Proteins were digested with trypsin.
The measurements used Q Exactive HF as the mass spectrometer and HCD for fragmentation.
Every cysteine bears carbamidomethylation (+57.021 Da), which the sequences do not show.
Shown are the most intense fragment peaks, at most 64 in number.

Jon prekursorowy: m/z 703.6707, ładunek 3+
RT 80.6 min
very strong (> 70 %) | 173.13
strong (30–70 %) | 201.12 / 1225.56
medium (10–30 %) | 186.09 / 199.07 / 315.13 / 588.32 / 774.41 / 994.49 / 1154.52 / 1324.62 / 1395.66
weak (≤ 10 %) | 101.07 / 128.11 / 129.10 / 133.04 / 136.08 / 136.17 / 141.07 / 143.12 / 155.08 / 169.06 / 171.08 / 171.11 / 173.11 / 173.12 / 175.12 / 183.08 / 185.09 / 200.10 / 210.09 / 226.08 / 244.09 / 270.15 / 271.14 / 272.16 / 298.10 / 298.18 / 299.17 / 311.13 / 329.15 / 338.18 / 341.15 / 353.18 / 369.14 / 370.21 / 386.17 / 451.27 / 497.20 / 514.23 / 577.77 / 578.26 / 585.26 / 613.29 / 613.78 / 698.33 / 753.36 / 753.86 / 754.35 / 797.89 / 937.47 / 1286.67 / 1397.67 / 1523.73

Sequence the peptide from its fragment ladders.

For the precursor at m/z 703.6707 in charge state 3+, the neutral mass is 2107.990 Da.

y fragments, read from the C-terminus, starting with one water and one proton (19.018):
y1 175.12: +156.10 = R
y2 338.18: +163.06 = Y
y3 451.27: +113.09 = L/I
y4 588.32: +137.05 = H
y5 774.41: +186.09 = W
y6 937.47: +163.06 = Y
y7 994.49: +57.02 = G
y8 1154.52: +160.03 = C(+57.02)
y9 1225.56: +71.04 = A
y10 1324.62: +99.06 = V
y11 1395.66: +71.04 = A
y12 1523.73: +128.07 = Q
Gap from the last y ion to MH+: 585.27 = a gap of unknown composition

Series: b; read from: N-terminus; start: a proton (1.007):
b2 201.12: +200.11 = a gap, perhaps L/I + S, or T + V
b3 272.16: +71.04 = A

Given the precursor mass, the b ion at 272.16 and the y ion at 1523.73 break bonds that are 314.11 apart: a gap of unknown composition

Combined: [200.11]A[314.11]QAVACGYWHLYR. These steps give only the mass of each gap. L = Leu or Ile.

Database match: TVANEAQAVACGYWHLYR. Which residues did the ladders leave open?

TV weighs 200.116, for the gap of 200.11.
NEA weighs 314.123, for the gap of 314.11.
Total: 2107.990 Da calculated, 2107.990 Da from the precursor.

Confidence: high, 99%
Labelled peaks:
175.12	y(1)
338.18	y(2)
451.27	y(3)
588.32	y(4)
774.41	y(5)
937.47	y(6)
994.49	y(7)
1154.52	y(8)
577.77	y(8)++
1225.56	y(9)
613.29	y(9)++
1324.62	y(10)
1395.66	y(11)
698.33	y(11)++
1523.73	y(12)
797.89	y(13)++
201.12	b(2)
272.16	b(3)
173.13	a(2)
143.12	internal VA-CO
171.11	internal VA
186.09	internal AN
200.10	internal AQ
226.08	internal NE-H2O
244.09	internal NE
271.14	internal AQA
311.13	internal EAQ-H2O
315.13	internal ANE
329.15	internal EAQ
370.21	internal AQAV
386.17	internal ANEA
101.07	Imm-Q
133.04	Imm-C(cam)
136.08	Imm-Y
578.26	y(8)++ isotope